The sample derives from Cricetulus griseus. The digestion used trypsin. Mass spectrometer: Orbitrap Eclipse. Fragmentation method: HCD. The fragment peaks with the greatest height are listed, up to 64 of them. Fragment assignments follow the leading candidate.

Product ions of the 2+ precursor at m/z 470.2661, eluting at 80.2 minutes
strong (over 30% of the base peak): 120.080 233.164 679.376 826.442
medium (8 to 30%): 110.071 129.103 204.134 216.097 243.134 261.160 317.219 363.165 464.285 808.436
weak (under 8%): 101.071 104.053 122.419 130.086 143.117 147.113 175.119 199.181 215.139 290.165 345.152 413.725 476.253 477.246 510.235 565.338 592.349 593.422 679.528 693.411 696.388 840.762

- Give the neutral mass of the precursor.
  With 1.00728 as the proton mass, (m/z − 1.00728) × 2 = 938.518 Da.

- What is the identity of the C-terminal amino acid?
  K (lysine).

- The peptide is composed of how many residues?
  8 residues.

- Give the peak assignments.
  {"y1": 147.113, "y2": 204.134, "y3": 317.219, "y4": 464.285, "y5": 592.349, "y6": 679.376, "y7": 826.442, "y7 2+": 413.725, "b2": 261.160, "b4": 476.253, "y1-H2O": 129.103, "y1-NH3": 130.086, "y7-H2O": 808.436, "a2": 233.164, "int(SQ)": 216.097, "int(FSQ-H2O)": 345.152, "int(FSQ)": 363.165, "int(FSQF)": 510.235, "imm Q": 101.071, "imm F": 120.080}

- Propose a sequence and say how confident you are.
  LFSQFLGK (near certain)